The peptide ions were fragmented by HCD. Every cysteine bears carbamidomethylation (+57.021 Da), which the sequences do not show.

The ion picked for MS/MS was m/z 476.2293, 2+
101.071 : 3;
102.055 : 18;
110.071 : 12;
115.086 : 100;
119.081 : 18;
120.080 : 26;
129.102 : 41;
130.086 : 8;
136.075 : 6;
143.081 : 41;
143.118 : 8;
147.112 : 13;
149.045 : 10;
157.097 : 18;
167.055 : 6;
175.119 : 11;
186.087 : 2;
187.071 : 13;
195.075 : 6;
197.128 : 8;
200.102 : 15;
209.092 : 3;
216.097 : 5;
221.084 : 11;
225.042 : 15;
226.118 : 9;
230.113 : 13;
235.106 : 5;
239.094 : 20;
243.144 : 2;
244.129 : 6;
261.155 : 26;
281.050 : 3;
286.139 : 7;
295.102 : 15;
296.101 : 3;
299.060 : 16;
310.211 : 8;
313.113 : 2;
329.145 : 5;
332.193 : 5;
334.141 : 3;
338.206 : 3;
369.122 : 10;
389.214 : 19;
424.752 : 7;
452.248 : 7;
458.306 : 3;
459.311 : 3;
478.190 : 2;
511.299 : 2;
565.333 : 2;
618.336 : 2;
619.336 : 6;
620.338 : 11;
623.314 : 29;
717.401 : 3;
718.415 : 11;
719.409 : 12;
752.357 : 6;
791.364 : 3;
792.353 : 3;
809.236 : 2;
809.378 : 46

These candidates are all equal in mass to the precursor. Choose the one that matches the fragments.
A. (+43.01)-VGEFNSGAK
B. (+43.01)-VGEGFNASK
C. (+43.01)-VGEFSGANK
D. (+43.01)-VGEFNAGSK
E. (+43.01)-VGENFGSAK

Pick C, (+43.01)-VGEFSGANK.

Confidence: confident
Identified fragments:
m/z 102.06: Imm-E
m/z 115.09: a1
m/z 120.08: Imm-F
m/z 129.10: y1-18
m/z 130.09: y1-17
m/z 143.08: b1
m/z 147.11: y1
m/z 186.09: int AN
m/z 187.07: int GE
m/z 200.10: b2
m/z 216.10: int SGA
m/z 230.11: y5-17^2
m/z 235.11: int FS
m/z 243.14: y2-18
m/z 244.13: y2-17
m/z 261.16: y2
m/z 329.15: b3
m/z 332.19: y3
m/z 334.14: int GEF
m/z 389.21: y4
m/z 623.31: y6
m/z 752.36: y7
m/z 791.36: y8-18
m/z 792.35: y8-17
m/z 809.38: y8